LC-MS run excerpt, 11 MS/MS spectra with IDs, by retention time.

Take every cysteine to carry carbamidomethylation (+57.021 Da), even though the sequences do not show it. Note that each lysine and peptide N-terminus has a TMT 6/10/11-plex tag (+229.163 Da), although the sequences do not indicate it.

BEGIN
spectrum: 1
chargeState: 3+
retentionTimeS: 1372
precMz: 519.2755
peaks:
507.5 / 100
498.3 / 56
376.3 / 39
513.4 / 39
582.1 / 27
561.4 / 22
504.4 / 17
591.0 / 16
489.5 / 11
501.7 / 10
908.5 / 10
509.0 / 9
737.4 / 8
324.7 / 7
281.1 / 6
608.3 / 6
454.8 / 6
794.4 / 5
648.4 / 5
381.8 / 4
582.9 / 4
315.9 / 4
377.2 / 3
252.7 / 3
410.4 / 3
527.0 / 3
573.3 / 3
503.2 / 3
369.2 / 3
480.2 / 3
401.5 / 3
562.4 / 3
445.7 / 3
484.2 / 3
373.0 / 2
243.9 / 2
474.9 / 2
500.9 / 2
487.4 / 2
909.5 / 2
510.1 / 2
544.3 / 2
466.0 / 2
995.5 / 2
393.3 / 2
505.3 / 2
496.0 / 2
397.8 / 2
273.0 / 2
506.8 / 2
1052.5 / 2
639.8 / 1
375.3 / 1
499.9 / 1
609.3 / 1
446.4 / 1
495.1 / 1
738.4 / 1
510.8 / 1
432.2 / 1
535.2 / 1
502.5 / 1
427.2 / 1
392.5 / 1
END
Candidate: YSQEGNSGQK
Confidence in the match: confident, 99%
Other candidates: n/a
Molecular formula: C60[13C]8H108N16[15N]2O23
Monoisotopic mass: 1554.8044 Da
Bond coverage: 8 of 9
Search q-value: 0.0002
Assignments: 252.7 -> y2++, 324.7 -> y4++, 376.3 -> y1+, 377.2 -> y1+ isotope, 381.8 -> y5++, 410.4 -> y6++, 445.7 -> b6-H2O++, 454.8 -> b6++, 474.9 -> y7++, 480.2 -> b2+, 487.4 -> y2-NH3+, 489.5 -> b7-H2O++, 498.3 -> b7++, 504.4 -> y2+, 505.3 -> y2+ isotope, 513.4 -> precursor-H2O+++, 527.0 -> b8++, 544.3 -> y3-NH3+, 561.4 -> y3+, 562.4 -> y3+ isotope, 573.3 -> y9-H2O++, 582.1 -> y9++ or b9-H2O++, 591.0 -> b9++, 608.3 -> b3+, 609.3 -> b3+ isotope, 648.4 -> y4+, 737.4 -> b4+, 738.4 -> b4+ isotope, 794.4 -> b5+, 908.5 -> b6+, 909.5 -> b6+ isotope, 995.5 -> b7+, 1052.5 -> b8+

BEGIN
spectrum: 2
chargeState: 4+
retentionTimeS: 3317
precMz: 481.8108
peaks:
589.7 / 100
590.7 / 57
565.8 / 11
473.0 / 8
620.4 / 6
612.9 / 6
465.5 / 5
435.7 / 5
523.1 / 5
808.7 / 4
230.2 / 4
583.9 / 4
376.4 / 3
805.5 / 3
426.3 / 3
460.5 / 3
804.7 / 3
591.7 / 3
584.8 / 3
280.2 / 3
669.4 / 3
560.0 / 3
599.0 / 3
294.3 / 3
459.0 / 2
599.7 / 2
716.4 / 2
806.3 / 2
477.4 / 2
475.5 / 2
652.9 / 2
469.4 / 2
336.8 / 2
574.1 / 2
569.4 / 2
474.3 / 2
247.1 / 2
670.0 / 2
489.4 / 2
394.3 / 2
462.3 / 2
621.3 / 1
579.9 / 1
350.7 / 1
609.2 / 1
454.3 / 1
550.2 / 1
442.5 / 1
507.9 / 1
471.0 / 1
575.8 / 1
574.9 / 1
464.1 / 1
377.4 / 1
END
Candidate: KLSCKPFK
Confidence in the match: fairly confident, 90%
Other candidates: n/a
Molecular formula: C78[13C]16H158N16[15N]4O19S
Monoisotopic mass: 1923.2151 Da
Bond coverage: 4 of 7
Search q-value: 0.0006
Assignments: 294.3 -> b1++, 376.4 -> y1+, 377.4 -> y1+ isotope, 612.9 -> y6++, 620.4 -> y3+, 621.3 -> y3+ isotope, 669.4 -> y7++

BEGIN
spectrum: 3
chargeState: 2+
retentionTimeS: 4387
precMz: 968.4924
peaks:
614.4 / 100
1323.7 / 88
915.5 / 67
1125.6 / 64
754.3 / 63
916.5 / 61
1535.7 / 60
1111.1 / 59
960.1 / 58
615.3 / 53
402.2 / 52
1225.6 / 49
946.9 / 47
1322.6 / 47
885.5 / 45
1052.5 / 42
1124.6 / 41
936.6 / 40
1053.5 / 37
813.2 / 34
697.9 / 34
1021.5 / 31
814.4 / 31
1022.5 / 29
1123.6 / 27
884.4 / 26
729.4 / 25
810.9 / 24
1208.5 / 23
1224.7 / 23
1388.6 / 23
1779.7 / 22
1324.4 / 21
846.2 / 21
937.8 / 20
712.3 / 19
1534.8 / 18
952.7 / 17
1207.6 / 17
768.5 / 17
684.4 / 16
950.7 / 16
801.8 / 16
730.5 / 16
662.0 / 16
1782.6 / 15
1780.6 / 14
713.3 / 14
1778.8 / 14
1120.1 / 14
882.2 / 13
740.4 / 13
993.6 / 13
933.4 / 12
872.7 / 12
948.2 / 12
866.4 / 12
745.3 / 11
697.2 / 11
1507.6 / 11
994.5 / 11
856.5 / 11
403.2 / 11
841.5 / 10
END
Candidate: GDFYTAHGEDALLAAR
Confidence in the match: confident, 99%
Other candidates: n/a
Molecular formula: C83[13C]4H131N22[15N]O27
Monoisotopic mass: 1934.9689 Da
Bond coverage: 7 of 15
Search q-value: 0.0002
Assignments: 402.2 -> b2+, 403.2 -> b2+ isotope, 614.4 -> y6+, 615.3 -> y6+ isotope, 662.0 -> b10++, 684.4 -> a4+, 712.3 -> b4+, 729.4 -> y7+, 841.5 -> y8-NH3+, 856.5 -> a6+, 866.4 -> b6-H2O+, 884.4 -> b6+, 915.5 -> y9+, 1021.5 -> b7+, 1052.5 -> y10+, 1123.6 -> y11+, 1207.6 -> b9+, 1224.7 -> y12+, 1322.6 -> b10+, 1534.8 -> y14+

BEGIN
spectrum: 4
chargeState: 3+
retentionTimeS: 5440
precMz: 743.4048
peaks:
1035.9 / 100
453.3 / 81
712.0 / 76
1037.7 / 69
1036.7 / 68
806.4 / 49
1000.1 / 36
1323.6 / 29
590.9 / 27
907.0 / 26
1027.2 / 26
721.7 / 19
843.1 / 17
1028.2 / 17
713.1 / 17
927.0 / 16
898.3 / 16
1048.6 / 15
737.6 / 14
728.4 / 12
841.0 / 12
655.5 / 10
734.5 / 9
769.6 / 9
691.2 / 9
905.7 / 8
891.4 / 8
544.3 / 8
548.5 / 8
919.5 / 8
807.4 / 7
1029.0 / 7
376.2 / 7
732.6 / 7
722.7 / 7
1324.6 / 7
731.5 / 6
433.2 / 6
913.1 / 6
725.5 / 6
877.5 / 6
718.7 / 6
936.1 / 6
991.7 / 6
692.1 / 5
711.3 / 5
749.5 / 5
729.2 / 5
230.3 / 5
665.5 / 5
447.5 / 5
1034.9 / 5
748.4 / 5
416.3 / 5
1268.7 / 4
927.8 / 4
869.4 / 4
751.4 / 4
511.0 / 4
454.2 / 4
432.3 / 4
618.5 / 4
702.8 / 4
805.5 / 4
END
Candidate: WQFDIECDKTAK
Confidence in the match: confident, 99%
Other candidates: n/a
Molecular formula: C92[13C]12H161N20[15N]3O28S
Monoisotopic mass: 2227.1916 Da
Bond coverage: 11 of 11
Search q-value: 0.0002
Assignments: 376.2 -> y1+, 416.3 -> b1+, 447.5 -> y2+, 453.3 -> y4++, 511.0 -> y5++, 544.3 -> b2+, 548.5 -> y3+, 590.9 -> y6++, 655.5 -> y7++, 691.2 -> b3+, 712.0 -> y8++, 737.6 -> precursor-H2O+++, 769.6 -> y9++, 806.4 -> b4+, 807.4 -> b4+ isotope, 841.0 -> b9++, 843.1 -> y10++, 891.4 -> b10++ or a5+, 905.7 -> y4+, 907.0 -> y11++, 919.5 -> b5+, 927.0 -> b11++, 1048.6 -> b6+, 1323.6 -> b8+, 1324.6 -> b8+ isotope

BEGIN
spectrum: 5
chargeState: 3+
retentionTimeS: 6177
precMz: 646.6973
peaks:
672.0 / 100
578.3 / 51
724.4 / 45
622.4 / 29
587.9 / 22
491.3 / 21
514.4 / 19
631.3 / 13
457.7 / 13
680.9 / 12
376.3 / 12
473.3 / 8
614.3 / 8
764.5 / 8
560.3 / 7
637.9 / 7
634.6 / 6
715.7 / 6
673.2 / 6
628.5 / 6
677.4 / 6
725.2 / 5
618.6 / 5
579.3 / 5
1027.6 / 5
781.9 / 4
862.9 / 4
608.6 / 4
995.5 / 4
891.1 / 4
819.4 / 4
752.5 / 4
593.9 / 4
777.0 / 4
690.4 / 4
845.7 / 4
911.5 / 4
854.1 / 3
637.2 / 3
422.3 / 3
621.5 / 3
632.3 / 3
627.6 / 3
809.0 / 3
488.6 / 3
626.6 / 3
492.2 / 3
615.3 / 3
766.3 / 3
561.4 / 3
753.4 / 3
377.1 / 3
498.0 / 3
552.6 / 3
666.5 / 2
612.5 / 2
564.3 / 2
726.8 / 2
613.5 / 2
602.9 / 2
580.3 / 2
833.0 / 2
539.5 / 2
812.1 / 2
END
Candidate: M[Oxidation]APGQLALFSVSDK
Confidence in the match: confident, 98%
Other candidates: n/a
Molecular formula: C81[13C]8H146N18[15N]2O25S
Monoisotopic mass: 1937.0698 Da
Bond coverage: 7 of 13
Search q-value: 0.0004
Assignments: 376.3 -> y1+, 457.7 -> b7++, 473.3 -> y2-H2O+, 491.3 -> y2+, 492.2 -> y2+ isotope, 514.4 -> b8++, 560.3 -> y3-H2O+, 578.3 -> y3+, 579.3 -> y3+ isotope, 587.9 -> b9++, 622.4 -> b10-H2O++, 631.3 -> b10++, 672.0 -> b11-H2O++, 677.4 -> y4+, 680.9 -> b11++, 724.4 -> b12++, 764.5 -> y5+, 911.5 -> y6+, 1027.6 -> b8+

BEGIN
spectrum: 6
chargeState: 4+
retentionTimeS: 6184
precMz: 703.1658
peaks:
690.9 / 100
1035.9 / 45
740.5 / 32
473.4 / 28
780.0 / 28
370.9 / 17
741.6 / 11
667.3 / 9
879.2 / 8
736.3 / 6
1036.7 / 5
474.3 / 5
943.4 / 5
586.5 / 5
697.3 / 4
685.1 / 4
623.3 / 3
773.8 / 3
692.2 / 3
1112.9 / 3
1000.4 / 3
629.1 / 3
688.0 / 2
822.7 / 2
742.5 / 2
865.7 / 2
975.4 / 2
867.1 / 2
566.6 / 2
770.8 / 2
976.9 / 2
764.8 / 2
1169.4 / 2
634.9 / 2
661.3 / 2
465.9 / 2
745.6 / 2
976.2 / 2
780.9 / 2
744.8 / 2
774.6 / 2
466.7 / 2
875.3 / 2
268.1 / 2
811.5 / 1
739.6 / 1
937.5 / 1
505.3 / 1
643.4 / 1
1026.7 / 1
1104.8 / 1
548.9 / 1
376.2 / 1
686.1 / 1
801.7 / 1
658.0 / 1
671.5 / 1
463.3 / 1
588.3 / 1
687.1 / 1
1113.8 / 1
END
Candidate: EKIGPIATPDYIQNAPGLPK
Confidence in the match: confident, 99%
Other candidates: n/a
Molecular formula: C121[13C]12H216N27[15N]3O35
Monoisotopic mass: 2808.6358 Da
Bond coverage: 6 of 19
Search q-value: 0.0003
Assignments: 370.9 -> y5++, 473.4 -> y2+, 474.3 -> y2+ isotope, 586.5 -> y3+, 740.5 -> y5+, 741.6 -> y5+ isotope, 879.2 -> b12++, 943.4 -> b13++, 1000.4 -> b14++, 1035.9 -> b15++, 1112.9 -> b17++, 1169.4 -> b18++

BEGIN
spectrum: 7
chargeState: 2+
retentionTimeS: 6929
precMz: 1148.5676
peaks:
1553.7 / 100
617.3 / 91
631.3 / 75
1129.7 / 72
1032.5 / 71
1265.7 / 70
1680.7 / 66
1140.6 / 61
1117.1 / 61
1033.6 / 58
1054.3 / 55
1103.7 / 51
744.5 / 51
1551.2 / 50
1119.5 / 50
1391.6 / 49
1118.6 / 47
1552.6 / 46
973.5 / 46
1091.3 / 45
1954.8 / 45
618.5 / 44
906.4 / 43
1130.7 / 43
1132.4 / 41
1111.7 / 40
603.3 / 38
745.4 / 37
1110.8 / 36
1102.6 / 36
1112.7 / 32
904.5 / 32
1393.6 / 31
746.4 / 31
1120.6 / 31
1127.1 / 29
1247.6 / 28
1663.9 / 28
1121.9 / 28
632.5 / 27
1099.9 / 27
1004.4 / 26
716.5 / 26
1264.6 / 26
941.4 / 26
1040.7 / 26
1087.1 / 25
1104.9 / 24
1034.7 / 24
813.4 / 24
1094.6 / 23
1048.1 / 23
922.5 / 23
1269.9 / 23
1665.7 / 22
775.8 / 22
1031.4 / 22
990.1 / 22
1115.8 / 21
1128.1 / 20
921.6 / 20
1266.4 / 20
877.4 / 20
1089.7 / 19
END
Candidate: LCQICQNPFCEPVFVR
Confidence in the match: fairly confident, 90%
Other candidates: n/a
Molecular formula: C98[13C]4H159N26[15N]O27S3
Monoisotopic mass: 2295.1165 Da
Bond coverage: 7 of 15
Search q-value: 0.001
Assignments: 603.3 -> a3+, 617.3 -> y5+, 618.5 -> y5+ isotope, 631.3 -> b3+, 632.5 -> b3+ isotope, 716.5 -> a4+, 744.5 -> b4+, 746.4 -> y6+, 904.5 -> b5+, 906.4 -> y7+, 1032.5 -> b6+, 1033.6 -> b6+ isotope, 1247.6 -> y10-NH3+, 1264.6 -> y10+, 1552.6 -> y12+, 1665.7 -> y13+

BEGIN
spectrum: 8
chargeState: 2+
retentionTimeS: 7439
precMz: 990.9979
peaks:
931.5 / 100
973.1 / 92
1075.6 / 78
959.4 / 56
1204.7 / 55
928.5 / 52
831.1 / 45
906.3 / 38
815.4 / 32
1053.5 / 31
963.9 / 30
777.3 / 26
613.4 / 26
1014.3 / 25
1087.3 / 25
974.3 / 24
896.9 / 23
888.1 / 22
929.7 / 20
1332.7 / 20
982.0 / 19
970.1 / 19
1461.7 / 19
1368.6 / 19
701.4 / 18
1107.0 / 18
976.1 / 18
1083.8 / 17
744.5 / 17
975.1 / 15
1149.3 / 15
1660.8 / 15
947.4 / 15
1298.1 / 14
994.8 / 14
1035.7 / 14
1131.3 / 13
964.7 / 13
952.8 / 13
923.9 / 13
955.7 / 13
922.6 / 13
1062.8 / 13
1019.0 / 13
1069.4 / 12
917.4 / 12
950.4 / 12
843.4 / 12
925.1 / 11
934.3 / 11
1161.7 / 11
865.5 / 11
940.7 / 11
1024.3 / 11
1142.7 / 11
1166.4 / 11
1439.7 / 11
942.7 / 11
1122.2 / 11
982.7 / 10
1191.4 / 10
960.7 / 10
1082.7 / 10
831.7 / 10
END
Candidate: AQLAMALFEQEQANST
Confidence in the match: confident, 99%
Other candidates: n/a
Molecular formula: C82[13C]4H138N21[15N]O29S
Monoisotopic mass: 1979.9825 Da
Bond coverage: 10 of 15
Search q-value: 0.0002
Assignments: 613.4 -> b4+, 744.5 -> b5+, 777.3 -> y7+, 815.4 -> b6+, 906.3 -> y8+, 928.5 -> b7+, 929.7 -> b7+ isotope, 982.0 -> precursor-H2O++, 1053.5 -> y9+, 1075.6 -> b8+, 1166.4 -> y10+, 1204.7 -> b9+, 1332.7 -> b10+, 1368.6 -> y12+, 1439.7 -> y13+, 1461.7 -> b11+, 1660.8 -> b13+

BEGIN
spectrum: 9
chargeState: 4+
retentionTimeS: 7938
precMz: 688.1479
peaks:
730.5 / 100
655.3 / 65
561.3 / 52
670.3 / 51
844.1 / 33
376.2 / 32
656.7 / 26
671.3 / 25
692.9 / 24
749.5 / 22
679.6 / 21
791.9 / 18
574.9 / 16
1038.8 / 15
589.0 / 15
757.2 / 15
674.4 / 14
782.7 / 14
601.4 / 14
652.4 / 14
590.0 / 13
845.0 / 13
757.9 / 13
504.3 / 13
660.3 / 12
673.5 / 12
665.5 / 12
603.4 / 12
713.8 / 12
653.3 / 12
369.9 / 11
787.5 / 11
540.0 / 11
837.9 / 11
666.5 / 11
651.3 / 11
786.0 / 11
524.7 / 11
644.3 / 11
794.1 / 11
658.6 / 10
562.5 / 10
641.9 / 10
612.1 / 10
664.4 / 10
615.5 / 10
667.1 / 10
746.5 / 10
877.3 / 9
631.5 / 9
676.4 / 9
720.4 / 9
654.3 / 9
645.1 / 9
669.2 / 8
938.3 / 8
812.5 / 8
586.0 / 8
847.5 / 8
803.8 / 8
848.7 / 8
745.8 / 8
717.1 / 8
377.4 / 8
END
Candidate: AFSEIQGLTDQADKLIGQK
Confidence in the match: confident, 99%
Other candidates: n/a
Molecular formula: C114[13C]12H208N27[15N]3O37
Monoisotopic mass: 2748.5630 Da
Bond coverage: 8 of 18
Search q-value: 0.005
Assignments: 376.2 -> y1+, 377.4 -> y1+ isotope, 504.3 -> y2+, 561.3 -> y3+, 562.5 -> y3+ isotope, 589.0 -> b9++, 664.4 -> b4+, 674.4 -> y4+, 745.8 -> b12++, 787.5 -> y5+ or y10++, 837.9 -> y11++, 1038.8 -> b15++

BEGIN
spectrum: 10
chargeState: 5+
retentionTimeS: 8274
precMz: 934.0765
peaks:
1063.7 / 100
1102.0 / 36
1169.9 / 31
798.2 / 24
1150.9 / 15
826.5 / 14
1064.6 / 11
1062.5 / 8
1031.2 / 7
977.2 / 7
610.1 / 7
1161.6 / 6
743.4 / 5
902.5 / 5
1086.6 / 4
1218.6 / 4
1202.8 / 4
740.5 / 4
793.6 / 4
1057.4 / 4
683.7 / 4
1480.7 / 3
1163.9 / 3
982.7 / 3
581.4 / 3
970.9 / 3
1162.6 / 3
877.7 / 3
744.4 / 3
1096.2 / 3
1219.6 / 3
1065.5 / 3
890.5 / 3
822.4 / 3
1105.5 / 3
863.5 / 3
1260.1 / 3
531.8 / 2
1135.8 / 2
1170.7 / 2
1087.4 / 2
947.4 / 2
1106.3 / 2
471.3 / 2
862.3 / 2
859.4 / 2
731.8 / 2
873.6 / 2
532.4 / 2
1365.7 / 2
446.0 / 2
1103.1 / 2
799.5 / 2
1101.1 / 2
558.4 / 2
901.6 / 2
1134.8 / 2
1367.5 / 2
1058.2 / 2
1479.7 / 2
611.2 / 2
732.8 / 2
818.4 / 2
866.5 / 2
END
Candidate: LQSGQFGDVGFNPYEPAVDFFSGDVMIHPVTNRPADKR
Confidence in the match: fairly confident, 90%
Other candidates: n/a
Molecular formula: C205[13C]8H319N53[15N]2O61S
Monoisotopic mass: 4665.3480 Da
Bond coverage: 9 of 37
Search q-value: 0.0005
Assignments: 471.3 -> b2+, 532.4 -> y2+, 743.4 -> b5+, 890.5 -> b6+, 947.4 -> b7+, 1062.5 -> b8+, 1063.7 -> y26+++, 1161.6 -> b9+, 1162.6 -> b9+ isotope, 1218.6 -> b10+, 1219.6 -> b10+ isotope, 1479.7 -> b12+

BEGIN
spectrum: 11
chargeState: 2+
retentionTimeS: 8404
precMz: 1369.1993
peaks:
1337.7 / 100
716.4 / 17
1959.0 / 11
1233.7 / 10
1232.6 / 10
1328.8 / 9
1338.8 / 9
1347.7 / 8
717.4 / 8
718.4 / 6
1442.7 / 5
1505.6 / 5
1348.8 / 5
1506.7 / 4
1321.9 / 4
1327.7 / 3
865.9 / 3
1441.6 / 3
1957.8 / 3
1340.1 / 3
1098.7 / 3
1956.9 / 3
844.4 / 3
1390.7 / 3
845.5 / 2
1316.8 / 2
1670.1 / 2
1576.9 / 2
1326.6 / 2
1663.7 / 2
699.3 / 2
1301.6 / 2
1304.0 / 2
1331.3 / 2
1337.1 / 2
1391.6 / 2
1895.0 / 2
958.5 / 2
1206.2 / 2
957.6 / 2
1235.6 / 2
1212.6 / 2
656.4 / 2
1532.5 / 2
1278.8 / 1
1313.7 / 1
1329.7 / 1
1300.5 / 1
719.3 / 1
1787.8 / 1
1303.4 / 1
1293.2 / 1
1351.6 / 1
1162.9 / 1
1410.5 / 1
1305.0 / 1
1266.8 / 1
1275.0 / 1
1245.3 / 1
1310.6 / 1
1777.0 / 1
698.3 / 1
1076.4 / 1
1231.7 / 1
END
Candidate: LSCQPM[Oxidation]LSLDDFQLQPPVTFR
Confidence in the match: fairly confident, 90%
Other candidates: n/a
Molecular formula: C119[13C]4H194N29[15N]O36S2
Monoisotopic mass: 2736.3818 Da
Bond coverage: 4 of 20
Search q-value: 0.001
Assignments: 699.3 -> y6-NH3+, 716.4 -> y6+, 717.4 -> y6+ isotope, 844.4 -> y7+, 1232.6 -> y10+, 1347.7 -> y11+, 1348.8 -> y11+ isotope, 1390.7 -> b10+, 1391.6 -> b10+ isotope, 1505.6 -> b11+, 1506.7 -> b11+ isotope

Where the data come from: Species sampled: Homo sapiens. Conditions of this sample: fraction: 17. The enzyme used for digestion was trypsin. Mass spectrometer Orbitrap Fusion Lumos, fragmentation CID. Fragment masses are of low resolution, good to about 0.5 m/z.